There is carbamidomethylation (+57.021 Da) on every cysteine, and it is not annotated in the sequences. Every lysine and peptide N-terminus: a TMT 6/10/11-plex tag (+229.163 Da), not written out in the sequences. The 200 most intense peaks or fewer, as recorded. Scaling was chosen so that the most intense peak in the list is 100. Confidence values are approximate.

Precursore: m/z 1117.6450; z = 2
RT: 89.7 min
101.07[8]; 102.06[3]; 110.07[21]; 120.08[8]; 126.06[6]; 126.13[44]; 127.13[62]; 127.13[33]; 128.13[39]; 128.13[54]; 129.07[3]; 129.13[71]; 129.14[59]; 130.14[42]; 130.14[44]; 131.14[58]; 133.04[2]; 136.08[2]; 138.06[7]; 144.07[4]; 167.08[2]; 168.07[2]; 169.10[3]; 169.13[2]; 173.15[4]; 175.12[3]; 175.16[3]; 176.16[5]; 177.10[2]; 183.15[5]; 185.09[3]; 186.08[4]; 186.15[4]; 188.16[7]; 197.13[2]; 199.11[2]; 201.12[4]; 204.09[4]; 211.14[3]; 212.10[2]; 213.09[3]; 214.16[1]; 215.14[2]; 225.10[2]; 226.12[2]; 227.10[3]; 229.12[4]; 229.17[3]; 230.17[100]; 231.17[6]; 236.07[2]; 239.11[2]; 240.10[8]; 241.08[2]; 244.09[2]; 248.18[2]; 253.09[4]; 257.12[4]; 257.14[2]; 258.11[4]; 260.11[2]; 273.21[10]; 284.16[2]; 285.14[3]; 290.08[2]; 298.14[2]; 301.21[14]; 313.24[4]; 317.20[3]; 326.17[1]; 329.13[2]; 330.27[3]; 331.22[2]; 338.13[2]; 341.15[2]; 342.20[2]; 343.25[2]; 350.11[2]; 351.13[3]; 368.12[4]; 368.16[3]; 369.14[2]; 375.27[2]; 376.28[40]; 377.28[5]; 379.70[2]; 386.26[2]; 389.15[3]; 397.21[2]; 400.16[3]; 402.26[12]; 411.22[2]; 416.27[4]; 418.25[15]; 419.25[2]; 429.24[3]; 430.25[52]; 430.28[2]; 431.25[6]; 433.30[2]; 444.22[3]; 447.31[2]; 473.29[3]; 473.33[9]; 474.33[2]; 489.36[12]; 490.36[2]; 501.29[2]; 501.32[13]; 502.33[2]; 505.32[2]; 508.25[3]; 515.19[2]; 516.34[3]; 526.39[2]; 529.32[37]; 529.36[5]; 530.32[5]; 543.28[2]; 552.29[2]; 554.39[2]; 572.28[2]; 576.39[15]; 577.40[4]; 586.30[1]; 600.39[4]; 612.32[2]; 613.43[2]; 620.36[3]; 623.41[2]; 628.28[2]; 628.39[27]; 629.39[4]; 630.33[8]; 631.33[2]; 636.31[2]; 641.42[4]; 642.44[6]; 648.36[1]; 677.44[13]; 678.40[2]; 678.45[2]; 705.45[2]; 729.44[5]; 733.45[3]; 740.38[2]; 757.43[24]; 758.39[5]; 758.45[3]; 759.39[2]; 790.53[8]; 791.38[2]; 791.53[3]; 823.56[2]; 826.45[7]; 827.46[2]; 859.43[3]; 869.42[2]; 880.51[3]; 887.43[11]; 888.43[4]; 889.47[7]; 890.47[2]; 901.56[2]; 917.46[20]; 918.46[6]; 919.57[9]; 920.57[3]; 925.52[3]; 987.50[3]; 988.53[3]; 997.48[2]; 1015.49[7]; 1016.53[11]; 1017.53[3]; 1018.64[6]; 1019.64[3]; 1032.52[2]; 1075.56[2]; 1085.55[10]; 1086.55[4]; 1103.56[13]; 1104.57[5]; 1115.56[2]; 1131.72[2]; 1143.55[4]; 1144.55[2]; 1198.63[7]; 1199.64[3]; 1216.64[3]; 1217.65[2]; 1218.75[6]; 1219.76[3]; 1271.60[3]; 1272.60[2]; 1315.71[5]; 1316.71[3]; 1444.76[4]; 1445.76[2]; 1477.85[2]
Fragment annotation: [(376.28, "y1"), (489.36, "y2"), (576.39, "y3"), (677.44, "y4"), (790.53, "y5"), (919.57, "y6"), (1018.64, "y7"), (1131.72, "y8"), (1218.75, "y9"), (1477.85, "y11"), (301.21, "b1"), (430.25, "b2"), (529.32, "b3"), (628.39, "b4"), (757.43, "b5"), (917.46, "b6"), (1016.53, "b7"), (1103.56, "b8"), (1216.64, "b9"), (1315.71, "b10"), (1444.76, "b11"), (901.56, "y6-H2O"), (1085.55, "b8-H2O"), (1198.63, "b9-H2O"), (273.21, "a1"), (402.26, "a2"), (501.32, "a3"), (600.39, "a4"), (729.44, "a5"), (889.47, "a6"), (988.53, "a7"), (1075.56, "a8"), (197.13, "LT-H2O internal"), (201.12, "SL internal"), (215.14, "LT internal"), (229.12, "EV internal"), (260.11, "CV internal"), (290.08, "EC internal"), (342.20, "LVE internal"), (389.15, "VEC internal"), (102.06, "immonium E"), (133.04, "immonium C(cam)"), (230.17, "whole tag"), (126.13, "tag reporter"), (127.13, "tag reporter"), (127.13, "tag reporter"), (128.13, "tag reporter"), (128.13, "tag reporter"), (129.13, "tag reporter"), (129.14, "tag reporter"), (130.14, "tag reporter"), (130.14, "tag reporter"), (131.14, "tag reporter"), (231.17, "whole tag iso1"), (377.28, "y1 iso1"), (431.25, "b2 iso1"), (490.36, "y2 iso1"), (502.33, "a3 iso1"), (530.32, "b3 iso1"), (577.40, "y3 iso1"), (629.39, "b4 iso1"), (678.45, "y4 iso1"), (791.53, "y5 iso1"), (890.47, "a6 iso1"), (918.46, "b6 iso1"), (920.57, "y6 iso1"), (1017.53, "b7 iso1"), (1019.64, "y7 iso1"), (1086.55, "b8-H2O iso1"), (1104.57, "b8 iso1"), (1199.64, "b9-H2O iso1"), (1217.65, "b9 iso1"), (1219.76, "y9 iso1"), (1316.71, "b10 iso1"), (1445.76, "b11 iso1")]
Likeliest peptide: AEVVECVSLVELTSLK (0.99)
Elemental formula: C93[13C]8H174N20[15N]2O31S
Theoretical neutral mass: 2233.2645 Da
Share of listed intensity explained: 73%
Protein match: Adenine phosphoribosyltransferase (Aprt, P08030)
Residues: 148-163
Organism: Mus musculus
Observed mass: 2233.275 Da
Stretches of unproven order: none

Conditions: The sample was taken from Mus musculus. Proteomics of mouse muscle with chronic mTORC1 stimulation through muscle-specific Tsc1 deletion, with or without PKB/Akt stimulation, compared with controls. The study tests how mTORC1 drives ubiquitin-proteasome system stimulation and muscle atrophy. Sample conditions: material: skeletal muscle. enzyme=trypsin. What were the spectra measured on? Q Exactive HF.